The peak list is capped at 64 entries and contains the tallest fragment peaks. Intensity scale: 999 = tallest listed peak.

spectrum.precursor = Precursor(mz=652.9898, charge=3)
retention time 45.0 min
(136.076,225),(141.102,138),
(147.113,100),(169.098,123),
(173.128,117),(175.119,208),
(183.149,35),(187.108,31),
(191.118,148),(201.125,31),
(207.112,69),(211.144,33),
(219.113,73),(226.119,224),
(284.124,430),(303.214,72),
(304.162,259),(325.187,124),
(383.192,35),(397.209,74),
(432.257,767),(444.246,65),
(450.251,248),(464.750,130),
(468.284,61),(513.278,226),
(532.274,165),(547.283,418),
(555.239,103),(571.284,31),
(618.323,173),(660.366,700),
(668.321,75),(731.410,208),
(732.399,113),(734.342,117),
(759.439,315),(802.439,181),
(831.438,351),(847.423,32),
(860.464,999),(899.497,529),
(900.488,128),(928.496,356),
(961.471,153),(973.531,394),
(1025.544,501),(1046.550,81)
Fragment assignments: y1 at 147.113, a2 at 183.149, b2 at 211.144, int(PAD) at 284.124, y2 at 303.214, int(PADV) at 383.192, b4 at 397.209, y3 at 432.257, y4 at 547.283, int(PADVGD) at 555.239, y5 at 660.366, b7 at 668.321, y6 at 759.439, y9 at 1046.550
Best hit: LPADVGDENGETVIDERK
Probability: 99%
PTMs: none
Formula: C81H133N23O33
Monoisotopic mass: 1955.9436 Da
Error: +2.0 ppm
Intensity explained: 32%
Cleavages seen: 10 of 17
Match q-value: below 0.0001
Order not fixed by the main ion series: L1-P2, A3-D4, V5-D7, E8-N9, G10-T12

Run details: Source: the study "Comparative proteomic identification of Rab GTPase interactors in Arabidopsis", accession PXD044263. The sample originates from Arabidopsis thaliana. Experimental condition: strain: Col-0; material: roots; treatment: naphthyl acetic acid; dose: 5 µM; time: 3 days after treatment (17 days growth); medium: 0.3x Murashige and Skoog, 1% sucrose, liquid; extract: anti-GFP co-immunoprecipitation of crosslinked microsomes. Protein digestion was performed with trypsin. MS used: Q Exactive.